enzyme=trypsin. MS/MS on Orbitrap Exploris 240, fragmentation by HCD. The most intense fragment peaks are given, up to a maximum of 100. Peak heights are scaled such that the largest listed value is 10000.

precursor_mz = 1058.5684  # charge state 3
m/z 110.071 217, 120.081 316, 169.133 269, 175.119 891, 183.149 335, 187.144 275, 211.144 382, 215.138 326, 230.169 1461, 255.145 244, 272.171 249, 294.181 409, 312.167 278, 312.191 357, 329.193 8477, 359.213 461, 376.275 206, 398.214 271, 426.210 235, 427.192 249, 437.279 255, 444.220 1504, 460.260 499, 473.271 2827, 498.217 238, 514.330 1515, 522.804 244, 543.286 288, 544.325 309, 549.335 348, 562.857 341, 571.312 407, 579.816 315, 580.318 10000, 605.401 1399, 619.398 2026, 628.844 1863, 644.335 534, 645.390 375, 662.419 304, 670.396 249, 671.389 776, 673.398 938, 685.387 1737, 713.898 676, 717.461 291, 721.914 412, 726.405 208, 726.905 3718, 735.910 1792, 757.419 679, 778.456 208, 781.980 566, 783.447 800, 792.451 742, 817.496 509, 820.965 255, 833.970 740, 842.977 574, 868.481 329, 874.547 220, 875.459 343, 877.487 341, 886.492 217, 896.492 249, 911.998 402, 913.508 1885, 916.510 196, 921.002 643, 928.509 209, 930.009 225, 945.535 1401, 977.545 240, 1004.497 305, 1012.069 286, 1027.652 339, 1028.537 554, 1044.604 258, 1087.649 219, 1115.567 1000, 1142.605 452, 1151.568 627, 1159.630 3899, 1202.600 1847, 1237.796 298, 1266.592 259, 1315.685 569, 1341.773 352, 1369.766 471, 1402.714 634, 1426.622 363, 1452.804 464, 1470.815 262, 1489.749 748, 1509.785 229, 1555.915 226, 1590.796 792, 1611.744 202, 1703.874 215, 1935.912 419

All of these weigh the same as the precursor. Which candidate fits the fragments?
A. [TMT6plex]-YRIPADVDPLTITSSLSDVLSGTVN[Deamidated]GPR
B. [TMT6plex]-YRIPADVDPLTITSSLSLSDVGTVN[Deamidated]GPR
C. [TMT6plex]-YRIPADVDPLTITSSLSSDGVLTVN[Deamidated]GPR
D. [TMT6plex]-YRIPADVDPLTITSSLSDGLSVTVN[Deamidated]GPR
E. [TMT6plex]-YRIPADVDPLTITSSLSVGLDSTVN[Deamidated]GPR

C
The matched b and y ions number 30 for A, 30 for B, 33 for C, 30 for D and 30 for E.

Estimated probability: 99%
Peak identities:
- y(1) +R, 175.119
- y(2) +P, 272.171
- y(3) +G, 329.193
- y(4) +N[Deamidated], 444.220
- y(5) +V, 543.286
- y(6) +T, 644.335
- y(7) +L, 757.419
- y(9) +GV, 913.508
- y(10) +D, 1028.537
- y(11) +S, 1115.567
- y(12) +S, 1202.600
- y(13) +L, 1315.685
- y(14) +S, 1402.714
- y(15) +S, 1489.749
- y(16) +T, 1590.796
- y(17) +I, 1703.874
- b(2) +[TMT6plex]-YR, 549.335
- b(3) +I, 662.419
- b(6) +PAD, 945.535
- b(6)++, 473.271
- b(7) +V, 1044.604
- b(7)++, 522.804
- b(8) +D, 1159.630
- b(8)++, 580.318
- b(9)++ +P, 628.844
- b(10) +L, 1369.766
- b(10)++, 685.387
- b(11) +T, 1470.815
- b(11)++, 735.910
- b(12)++ +I, 792.451
- b(13)++ +T, 842.977
- b(14)++ +S, 886.492
- b(15)++ +S, 930.009
- y(2)-NH3, 255.145
- y(3)-NH3, 312.167
- y(4)-H2O, 426.210
- y(4)-NH3, 427.192
- b(3)-NH3, 645.390
- b(6)-NH3, 928.509
- b(8)-NH3, 1142.605
- b(8)-H2O++, 571.312
- b(11)-H2O, 1452.804
- b(11)-H2O++, 726.905
- b(12)-H2O++, 783.447
- b(13)-H2O++, 833.970
- b(14)-H2O++, 877.487
- b(15)-H2O++, 921.002
- b(16)-H2O++, 977.545
- a(10), 1341.773
- int(IP-CO), 183.149
- int(LT-CO), 187.144
- int(IP), 211.144
- int(LT), 215.138
- int(PLT-H2O), 294.181
- int(PLT), 312.191
- int(PADVD), 498.217
- tag ion, 230.169